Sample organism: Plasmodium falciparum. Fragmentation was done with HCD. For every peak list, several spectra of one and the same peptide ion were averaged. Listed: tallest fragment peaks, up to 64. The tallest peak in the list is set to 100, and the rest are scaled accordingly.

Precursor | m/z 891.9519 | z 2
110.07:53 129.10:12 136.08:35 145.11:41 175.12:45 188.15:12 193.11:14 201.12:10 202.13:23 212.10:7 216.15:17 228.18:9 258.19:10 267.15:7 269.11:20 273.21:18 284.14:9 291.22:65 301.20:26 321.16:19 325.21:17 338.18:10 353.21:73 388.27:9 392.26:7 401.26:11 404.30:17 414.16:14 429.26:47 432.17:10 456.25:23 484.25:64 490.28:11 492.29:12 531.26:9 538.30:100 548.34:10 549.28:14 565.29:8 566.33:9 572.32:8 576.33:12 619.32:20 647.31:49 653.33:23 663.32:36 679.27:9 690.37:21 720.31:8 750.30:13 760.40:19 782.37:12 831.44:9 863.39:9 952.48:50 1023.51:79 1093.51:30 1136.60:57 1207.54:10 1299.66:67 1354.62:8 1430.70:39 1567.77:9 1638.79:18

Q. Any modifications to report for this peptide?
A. Yes. Modification entry: an iTRAQ 4-plex tag on the N-terminus.

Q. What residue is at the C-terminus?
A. Residue: arginine (R).

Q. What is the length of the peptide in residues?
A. Its length is 14 residues.

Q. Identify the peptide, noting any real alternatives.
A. [iTRAQ4plex]-AHMYIAGIEDSLYR
How sure: 99%

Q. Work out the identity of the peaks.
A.
175.12 → y1
338.18 → y2
538.30 → y4
653.33 → y5
782.37 → y6
952.48 → y8
1023.51 → y9
1136.60 → y10
1299.66 → y11
1430.70 → y12
1567.77 → y13
216.15 → b1
353.21 → b2
484.25 → b3
647.31 → b4
760.40 → b5
831.44 → b6
321.16 → y2-NH3
188.15 → a1
325.21 → a2
456.25 → a3
619.32 → a4
201.12 → int SL
269.11 → int HM
432.17 → int HMY
110.07 → imm(H)
136.08 → imm(Y)
145.11 → tag ion

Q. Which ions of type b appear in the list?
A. b1, b2, b3, b4, b5 and b6.